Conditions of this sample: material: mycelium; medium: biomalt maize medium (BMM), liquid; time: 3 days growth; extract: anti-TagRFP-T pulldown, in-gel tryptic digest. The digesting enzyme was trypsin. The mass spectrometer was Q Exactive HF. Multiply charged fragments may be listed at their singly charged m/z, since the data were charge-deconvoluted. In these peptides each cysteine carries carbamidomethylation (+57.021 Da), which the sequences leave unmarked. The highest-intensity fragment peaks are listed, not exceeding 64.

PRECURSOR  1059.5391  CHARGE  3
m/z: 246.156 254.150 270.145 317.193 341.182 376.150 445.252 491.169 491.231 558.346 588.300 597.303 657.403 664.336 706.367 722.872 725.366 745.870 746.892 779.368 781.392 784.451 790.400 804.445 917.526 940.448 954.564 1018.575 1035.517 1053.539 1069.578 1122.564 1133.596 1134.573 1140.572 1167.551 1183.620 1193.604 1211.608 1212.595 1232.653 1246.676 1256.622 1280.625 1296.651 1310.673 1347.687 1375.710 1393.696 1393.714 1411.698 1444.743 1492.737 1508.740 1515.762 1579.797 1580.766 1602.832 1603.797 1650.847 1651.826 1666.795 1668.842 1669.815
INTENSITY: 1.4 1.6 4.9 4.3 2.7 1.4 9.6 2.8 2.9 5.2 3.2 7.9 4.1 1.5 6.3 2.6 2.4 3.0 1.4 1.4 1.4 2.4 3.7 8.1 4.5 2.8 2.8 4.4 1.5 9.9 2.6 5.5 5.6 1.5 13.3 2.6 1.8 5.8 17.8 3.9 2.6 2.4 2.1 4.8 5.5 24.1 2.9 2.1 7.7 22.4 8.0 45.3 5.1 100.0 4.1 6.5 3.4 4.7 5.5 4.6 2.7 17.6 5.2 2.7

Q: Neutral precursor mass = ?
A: Neutral mass: 3175.595 Da; formula: (m/z − 1.00728) × 3.

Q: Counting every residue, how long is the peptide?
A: 29 residues in total.

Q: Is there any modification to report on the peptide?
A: Yes. Modification entry: oxidation on M4 and oxidation on M23.

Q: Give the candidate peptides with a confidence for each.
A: {"LLDM[+15.9949]VHQSLSAVTVSAPDYDTLM[+15.9949]VIQAAR": "confident"}

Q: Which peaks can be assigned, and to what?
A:
1508.740,y13
1444.743,y13-CH4SO
1310.673,b12
1393.714,b13-H2O
1211.608,b11
1666.795,y15
1140.572,b10
1053.539,b9
445.252,y4
804.445,y7
597.303,b11-H2O²⁺
1393.696,y12-H2O
1579.797,y14
706.367,b13²⁺
1193.604,b11-H2O
1133.596,y10
1122.564,b10-H2O
1296.651,y11
1668.842,b16
1492.737,b28-H2O²⁺
1650.847,b16-H2O
917.526,y8
1018.575,y9
317.193,y3
657.403,y6
790.400,y14²⁺
588.300,b5
745.870,y13-H2O²⁺
1347.687,y12-CH4SO
940.448,b8
1651.826,b16-NH3
725.366,b6
1246.676,b12-CH4SO
1183.620,a11
1035.517,b9-H2O
781.392,y14-H2O²⁺
246.156,y2
376.150,int. LDM[+15.9949]
746.892,b14-H2O²⁺

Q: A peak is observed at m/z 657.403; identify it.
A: The ion observed at m/z 657.403 is y6. It represents the last 6 residues (VIQAAR), charge 1+.